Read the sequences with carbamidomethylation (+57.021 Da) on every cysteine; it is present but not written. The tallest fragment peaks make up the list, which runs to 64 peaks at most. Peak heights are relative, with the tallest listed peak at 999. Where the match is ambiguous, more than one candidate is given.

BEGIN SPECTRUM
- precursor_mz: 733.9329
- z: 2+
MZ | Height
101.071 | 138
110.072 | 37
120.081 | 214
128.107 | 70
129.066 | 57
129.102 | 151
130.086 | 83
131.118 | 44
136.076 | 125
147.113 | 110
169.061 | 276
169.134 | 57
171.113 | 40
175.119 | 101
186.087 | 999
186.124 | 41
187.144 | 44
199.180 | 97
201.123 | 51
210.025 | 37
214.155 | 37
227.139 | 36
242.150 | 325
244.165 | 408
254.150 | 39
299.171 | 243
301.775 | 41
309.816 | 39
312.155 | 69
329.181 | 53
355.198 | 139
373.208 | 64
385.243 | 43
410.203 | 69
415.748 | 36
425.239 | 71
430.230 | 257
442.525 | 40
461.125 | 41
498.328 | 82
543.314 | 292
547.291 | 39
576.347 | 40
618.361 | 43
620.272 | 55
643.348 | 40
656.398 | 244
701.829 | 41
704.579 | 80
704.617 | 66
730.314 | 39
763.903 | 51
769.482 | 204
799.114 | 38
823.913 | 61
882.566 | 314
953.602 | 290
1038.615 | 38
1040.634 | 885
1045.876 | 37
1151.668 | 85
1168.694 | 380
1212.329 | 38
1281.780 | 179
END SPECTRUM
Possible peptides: {"GQLQSALLILGEPK": "99%"}
Formula: C66H115N17O20 | Explained intensity: 75% | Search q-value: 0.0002 | Protein match: E3 ubiquitin-protein ligase E3D (UBE3D, Q7Z6J8) | Measured neutral mass: 1465.851 Da | Residues the ladder does not order: G1-Q2
Assigned peaks:
imm(Q) 101.07
y1-H2O 129.10
y1-NH3 130.09
y1 147.11
b2-NH3 169.06
internal LG 171.11
b2 186.09
internal QL-CO 214.16
y2-NH3 227.14
internal QL 242.15
y2 244.17
b3 299.17
internal LQS 329.18
y3-H2O 355.20
y3 373.21
y7^2 385.24
b4-NH3 410.20
y4 430.23
y5 543.31
y6 656.40
y7 769.48
y8 882.57
y9 953.60
y10 1040.63
y11-NH3 1151.67
y11 1168.69
y12 1281.78

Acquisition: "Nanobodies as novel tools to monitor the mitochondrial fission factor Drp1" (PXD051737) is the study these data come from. The sample was taken from Homo sapiens. Experimental condition: strain: HEK293; material: cell lysate pull-down (bound fraction); extract: nanotrap immunoprecipitation. Digest: trypsin. Instrument: Q Exactive HF. Peaks come from MaxQuant's processed lists, in which most multiply charged fragments are given as 1+.